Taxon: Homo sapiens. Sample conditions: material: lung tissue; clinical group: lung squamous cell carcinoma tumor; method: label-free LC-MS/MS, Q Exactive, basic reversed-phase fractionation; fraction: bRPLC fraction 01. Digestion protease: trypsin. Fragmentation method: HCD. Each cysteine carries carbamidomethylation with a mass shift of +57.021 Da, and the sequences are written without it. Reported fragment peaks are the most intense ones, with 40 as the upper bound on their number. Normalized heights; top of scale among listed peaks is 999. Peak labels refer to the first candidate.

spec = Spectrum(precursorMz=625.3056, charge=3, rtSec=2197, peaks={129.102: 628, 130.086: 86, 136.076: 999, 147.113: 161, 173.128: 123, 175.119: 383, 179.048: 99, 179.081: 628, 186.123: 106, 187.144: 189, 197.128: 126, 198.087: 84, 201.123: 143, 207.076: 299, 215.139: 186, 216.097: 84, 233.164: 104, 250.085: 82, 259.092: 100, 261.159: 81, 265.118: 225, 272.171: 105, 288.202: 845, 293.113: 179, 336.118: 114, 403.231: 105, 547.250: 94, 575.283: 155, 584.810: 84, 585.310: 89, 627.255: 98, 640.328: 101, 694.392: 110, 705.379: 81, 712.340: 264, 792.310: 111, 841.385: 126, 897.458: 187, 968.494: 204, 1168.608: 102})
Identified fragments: {"175.12": "y1", "288.20": "y2", "403.23": "y3", "575.28": "y5", "712.34": "y6", "897.46": "y8", "968.49": "y9", "1168.61": "y11", "584.81": "y11²⁺", "705.38": "y13²⁺", "207.08": "b1", "336.12": "b2", "640.33": "y12-NH3²⁺", "841.39": "b15-H2O²⁺", "179.08": "a1", "173.13": "internal SL-CO", "186.12": "internal GK", "198.09": "internal QS-H2O", "201.12": "internal SL", "216.10": "internal QS", "259.09": "internal EE", "136.08": "immonium Y", "585.31": "y11²⁺ isotope"}
Potential peptides:
1. [+43.0058]-YEELQSLAGKHGDDLR, 0.99
PTMs: carbamylation on the N-terminus
Precursor mass error: -0.9 ppm
Matched intensity: 67%
Backbone bonds with an ion: 11 of 15
Measured neutral mass: 1872.895 Da
Order not fixed by the main ion series: L4-Q5, S6-L7, G9-K10, G12-D13